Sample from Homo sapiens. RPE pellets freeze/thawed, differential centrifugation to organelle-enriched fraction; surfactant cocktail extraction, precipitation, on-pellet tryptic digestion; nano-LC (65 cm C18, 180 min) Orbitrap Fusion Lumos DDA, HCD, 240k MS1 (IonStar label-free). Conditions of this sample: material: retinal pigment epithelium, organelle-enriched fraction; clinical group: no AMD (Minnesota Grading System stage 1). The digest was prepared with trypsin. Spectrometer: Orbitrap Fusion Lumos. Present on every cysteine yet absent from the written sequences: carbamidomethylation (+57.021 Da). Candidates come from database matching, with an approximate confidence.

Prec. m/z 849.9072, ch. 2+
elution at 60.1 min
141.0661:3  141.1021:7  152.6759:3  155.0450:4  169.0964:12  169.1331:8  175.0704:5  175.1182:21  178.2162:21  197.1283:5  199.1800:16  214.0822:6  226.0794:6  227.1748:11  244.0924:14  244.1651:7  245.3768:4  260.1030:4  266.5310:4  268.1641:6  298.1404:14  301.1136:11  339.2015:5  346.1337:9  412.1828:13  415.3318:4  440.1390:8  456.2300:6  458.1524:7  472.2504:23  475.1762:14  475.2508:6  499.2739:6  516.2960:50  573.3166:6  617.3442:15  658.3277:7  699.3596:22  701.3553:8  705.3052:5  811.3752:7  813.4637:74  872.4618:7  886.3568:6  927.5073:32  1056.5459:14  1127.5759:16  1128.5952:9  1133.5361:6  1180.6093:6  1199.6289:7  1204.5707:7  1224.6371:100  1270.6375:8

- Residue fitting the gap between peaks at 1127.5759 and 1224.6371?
  A residue mass of 97.0528, that of proline (P), matches the observed gap of 97.0612.

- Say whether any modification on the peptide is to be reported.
  No.

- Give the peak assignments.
  y11 (1224.64); y7 (813.46); y4 (516.30); y8 (927.51); y1 (175.12); y10 (1127.58); y5 (617.34); y9 (1056.55); internal NE (244.09); internal EPA (298.14); b5 (475.18); internal NEPA (412.18); internal PA (169.10); internal GNE (301.11); b4 (346.13); internal PV-CO (169.13); b5-NH3 (458.15); internal PA-CO (141.10); b9 (886.36); b3-H2O (214.08); y4-NH3 (499.27); internal NE-H2O (226.08); internal PV (197.13); b2 (175.07)

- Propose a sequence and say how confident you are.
  1. SSGNEPAENPVTPMLR	high

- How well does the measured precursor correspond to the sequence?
  A theoretical m/z of 849.9094 puts the error at -2.6 ppm.

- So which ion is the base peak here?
  What appears at m/z 1224.6371 is y11, namely the last 11 residues (PAENPVTPMLR), charge 1+.